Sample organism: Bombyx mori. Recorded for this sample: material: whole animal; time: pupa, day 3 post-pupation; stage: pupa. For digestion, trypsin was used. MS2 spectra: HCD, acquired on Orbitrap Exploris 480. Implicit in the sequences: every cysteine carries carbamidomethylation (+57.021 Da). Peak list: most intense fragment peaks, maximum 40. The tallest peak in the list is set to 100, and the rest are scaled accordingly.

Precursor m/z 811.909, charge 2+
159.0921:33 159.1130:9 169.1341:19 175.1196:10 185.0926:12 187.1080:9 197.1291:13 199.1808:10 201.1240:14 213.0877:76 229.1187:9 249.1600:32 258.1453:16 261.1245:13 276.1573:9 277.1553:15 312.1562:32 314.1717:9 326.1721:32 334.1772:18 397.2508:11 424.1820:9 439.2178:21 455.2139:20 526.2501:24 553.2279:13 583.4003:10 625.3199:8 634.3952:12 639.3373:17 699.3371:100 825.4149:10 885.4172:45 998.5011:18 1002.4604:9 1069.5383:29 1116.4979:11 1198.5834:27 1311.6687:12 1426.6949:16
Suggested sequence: VPDIEALWPYYEK (confidence 99%)
Modifications: none
Molecular formula: C79H111N15O22
Matched intensity: 79%
Backbone bonds with an ion: 9 of 12
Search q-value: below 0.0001
Order taken from the database: V1-P2, P9-Y10, E12-K13
Peak assignments: 276.1573 -> y2 | 439.2178 -> y3 | 699.3371 -> y5 | 885.4172 -> y6 | 998.5011 -> y7 | 1069.5383 -> y8 | 1198.5834 -> y9 | 1311.6687 -> y10 | 1426.6949 -> y11 | 197.1291 -> b2 | 312.1562 -> b3 | 625.3199 -> b6 | 258.1453 -> y2-H2O | 169.1341 -> a2 | 185.0926 -> int PD-CO | 201.1240 -> int DI-CO | 213.0877 -> int PD | 229.1187 -> int DI | 261.1245 -> int PY | 314.1717 -> int IEA | 326.1721 -> int PDI | 455.2139 -> int PDIE | 526.2501 -> int PDIEA | 553.2279 -> int PYYE | 639.3373 -> int PDIEAL | 159.0921 -> imm(W)